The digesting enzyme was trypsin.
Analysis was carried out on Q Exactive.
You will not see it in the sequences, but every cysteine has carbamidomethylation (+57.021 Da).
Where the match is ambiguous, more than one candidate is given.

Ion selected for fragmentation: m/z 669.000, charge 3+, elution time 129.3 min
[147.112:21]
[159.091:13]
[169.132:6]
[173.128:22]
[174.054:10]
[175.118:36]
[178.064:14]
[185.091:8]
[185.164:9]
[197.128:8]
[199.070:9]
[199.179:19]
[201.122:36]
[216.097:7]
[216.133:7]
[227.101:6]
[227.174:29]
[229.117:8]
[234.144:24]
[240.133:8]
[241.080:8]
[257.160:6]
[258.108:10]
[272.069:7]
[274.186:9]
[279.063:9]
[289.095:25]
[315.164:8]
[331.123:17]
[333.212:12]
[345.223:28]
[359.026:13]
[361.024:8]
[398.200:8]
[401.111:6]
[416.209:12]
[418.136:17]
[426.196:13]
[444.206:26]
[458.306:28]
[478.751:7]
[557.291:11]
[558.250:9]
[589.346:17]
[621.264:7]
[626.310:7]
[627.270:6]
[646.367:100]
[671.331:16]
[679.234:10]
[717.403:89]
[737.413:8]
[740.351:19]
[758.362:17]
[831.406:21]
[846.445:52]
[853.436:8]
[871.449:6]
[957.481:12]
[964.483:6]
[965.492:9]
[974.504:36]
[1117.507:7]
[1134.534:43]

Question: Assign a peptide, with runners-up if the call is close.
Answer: ISGADINSICQEAGMLAVR - confident, 99%

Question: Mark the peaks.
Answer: {"173.13": "a2", "175.12": "y1", "201.12": "b2", "216.10": "internal SGA", "229.12": "internal DI", "240.13": "b3-H2O", "257.16": "y2-NH3", "258.11": "internal QE", "274.19": "y2", "289.10": "internal CQ", "315.16": "internal INS", "331.12": "internal SGAD", "345.22": "y3", "416.21": "a5", "418.14": "internal CQE", "426.20": "b5-H2O", "444.21": "b5", "458.31": "y4", "478.75": "y9-H2O++", "557.29": "b6", "589.35": "y5", "646.37": "y6", "671.33": "b7", "717.40": "y7", "740.35": "b8-H2O", "758.36": "b8", "846.45": "y8", "853.44": "b9-H2O", "871.45": "b9", "957.48": "y9-NH3", "974.50": "y9", "1117.51": "y10-NH3", "1134.53": "y10"}